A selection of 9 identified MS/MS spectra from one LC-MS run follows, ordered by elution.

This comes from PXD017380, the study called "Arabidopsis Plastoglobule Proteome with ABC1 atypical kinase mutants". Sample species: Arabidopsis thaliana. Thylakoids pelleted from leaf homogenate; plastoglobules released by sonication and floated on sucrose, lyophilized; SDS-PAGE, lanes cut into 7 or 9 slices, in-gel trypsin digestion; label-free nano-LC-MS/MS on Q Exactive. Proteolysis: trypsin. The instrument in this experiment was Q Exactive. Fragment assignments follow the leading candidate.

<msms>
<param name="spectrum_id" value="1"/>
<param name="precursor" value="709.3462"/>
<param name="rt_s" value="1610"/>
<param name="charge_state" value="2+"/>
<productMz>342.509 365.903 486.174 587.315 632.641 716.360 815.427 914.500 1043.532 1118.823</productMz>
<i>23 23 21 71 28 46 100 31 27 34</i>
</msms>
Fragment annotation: y5 (587.315) | y6 (716.360) | y7 (815.427) | y8 (914.500) | y9 (1043.532) | b5-H2O (486.174)
Leading candidate: SGETEVVEPSEVR
P(correct): 0.90
Other possibilities: n/a

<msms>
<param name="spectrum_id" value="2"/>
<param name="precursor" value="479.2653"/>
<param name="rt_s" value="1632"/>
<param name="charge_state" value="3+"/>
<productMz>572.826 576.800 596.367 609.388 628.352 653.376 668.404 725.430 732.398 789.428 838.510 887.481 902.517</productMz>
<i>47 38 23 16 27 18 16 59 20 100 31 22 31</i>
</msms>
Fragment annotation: y6 (732.398) | y7 (789.428) | y8 (902.517) | y11++ (572.826) | y7-CH4SO (725.430) | y8-CH4SO (838.510) | y12-NH3++ (628.352)
Leading candidate: YQGGKIGPVM(+15.99)ITR
P(correct): 0.90
Other possibilities: n/a

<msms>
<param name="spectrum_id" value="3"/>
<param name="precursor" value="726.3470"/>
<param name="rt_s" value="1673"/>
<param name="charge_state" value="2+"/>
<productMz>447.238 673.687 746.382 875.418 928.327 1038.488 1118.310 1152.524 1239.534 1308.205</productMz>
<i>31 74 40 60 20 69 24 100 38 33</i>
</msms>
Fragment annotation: y3 (447.238) | y6 (746.382) | y7 (875.418) | y8 (1038.488) | y9 (1152.524)
Leading candidate: EAVNYEAVEHYK
P(correct): 0.90
Other possibilities: n/a

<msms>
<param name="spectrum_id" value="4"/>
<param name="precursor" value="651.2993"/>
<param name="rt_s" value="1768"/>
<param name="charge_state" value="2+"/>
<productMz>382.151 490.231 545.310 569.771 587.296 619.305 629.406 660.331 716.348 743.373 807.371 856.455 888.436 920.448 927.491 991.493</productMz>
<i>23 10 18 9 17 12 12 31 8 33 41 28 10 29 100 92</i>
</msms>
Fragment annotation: y4 (545.310) | y5 (660.331) | y6 (807.371) | y7 (920.448) | y8 (991.493) | y9++ (569.771) | b3 (382.151) | y6-CH4SO (743.373) | y7-CH4SO (856.455) | y8-CH4SO (927.491) | prec-CH4SO++ (619.305)
Leading candidate: YM(+15.99)ALM(+15.99)DLQER
P(correct): 0.99
Other possibilities: n/a

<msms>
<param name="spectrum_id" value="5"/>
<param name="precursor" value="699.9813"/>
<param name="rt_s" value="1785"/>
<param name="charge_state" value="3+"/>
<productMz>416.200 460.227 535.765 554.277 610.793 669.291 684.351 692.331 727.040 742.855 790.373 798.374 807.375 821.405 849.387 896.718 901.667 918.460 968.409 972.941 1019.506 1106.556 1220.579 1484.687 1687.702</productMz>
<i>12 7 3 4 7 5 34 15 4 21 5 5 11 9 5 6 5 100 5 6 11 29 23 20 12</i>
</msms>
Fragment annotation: y6 (684.351) | y7 (821.405) | y8 (918.460) | y9 (1019.506) | y10 (1106.556) | y11 (1220.579) | y11++ (610.793) | y12++ (692.331) | y13 (1484.687) | y13++ (742.855) | y14++ (807.375) | y14-H2O++ (798.374) | y15-NH3++ (849.387)
Leading candidate: GPDNTETYNSTPHGTGFFR
P(correct): 0.99
Other possibilities: n/a

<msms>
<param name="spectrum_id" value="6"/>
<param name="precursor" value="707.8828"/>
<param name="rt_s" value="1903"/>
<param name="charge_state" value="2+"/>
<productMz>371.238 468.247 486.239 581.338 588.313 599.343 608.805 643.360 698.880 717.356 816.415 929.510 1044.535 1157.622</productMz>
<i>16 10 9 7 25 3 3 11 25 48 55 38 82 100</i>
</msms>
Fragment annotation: y5 (588.313) | y6 (717.356) | y8 (929.510) | y9 (1044.535) | y10 (1157.622) | y11++ (643.360) | b5 (599.343) | b4-H2O (468.247) | b5-H2O (581.338) | prec-H2O++ (698.880)
Leading candidate: EKLDLVEGLQDR
P(correct): 0.99
Other possibilities: n/a

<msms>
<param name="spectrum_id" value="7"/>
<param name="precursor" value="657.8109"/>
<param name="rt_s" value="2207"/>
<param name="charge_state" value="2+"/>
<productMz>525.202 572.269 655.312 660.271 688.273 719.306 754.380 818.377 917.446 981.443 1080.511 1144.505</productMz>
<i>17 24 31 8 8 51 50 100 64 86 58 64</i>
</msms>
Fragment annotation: y4 (572.269) | y5 (719.306) | y6 (818.377) | y7 (981.443) | y8 (1144.505) | y5-CH4SO (655.312) | y6-CH4SO (754.380) | y7-CH4SO (917.446) | y8-CH4SO (1080.511) | internal-YVM(+15.99)D (525.202)
Leading candidate: GIYYVM(+15.99)DYFK
P(correct): 0.99
Other possibilities: n/a

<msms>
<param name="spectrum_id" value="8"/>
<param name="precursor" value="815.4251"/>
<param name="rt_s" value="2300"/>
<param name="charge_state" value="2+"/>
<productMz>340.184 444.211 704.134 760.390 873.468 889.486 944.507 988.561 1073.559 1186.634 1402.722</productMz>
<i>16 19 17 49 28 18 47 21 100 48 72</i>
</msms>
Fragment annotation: y7 (760.390) | y8 (873.468) | y9 (944.507) | y10 (1073.559) | y11 (1186.634) | y13 (1402.722) | b4 (444.211)
Leading candidate: NISELEALANAEVEK
P(correct): 0.90
Other possibilities: n/a

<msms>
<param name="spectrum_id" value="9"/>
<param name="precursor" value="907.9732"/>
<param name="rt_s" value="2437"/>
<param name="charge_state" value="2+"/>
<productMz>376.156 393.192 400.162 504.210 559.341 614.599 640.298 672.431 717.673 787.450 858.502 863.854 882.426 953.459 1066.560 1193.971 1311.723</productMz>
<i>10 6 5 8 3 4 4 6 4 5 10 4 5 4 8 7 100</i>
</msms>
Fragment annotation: y5 (559.341) | y6 (672.431) | y7 (787.450) | y8 (858.502) | y12 (1311.723) | b3 (376.156) | b4 (504.210)
Leading candidate: NFNQPENLADLEALVK
P(correct): 0.90
Other possibilities: n/a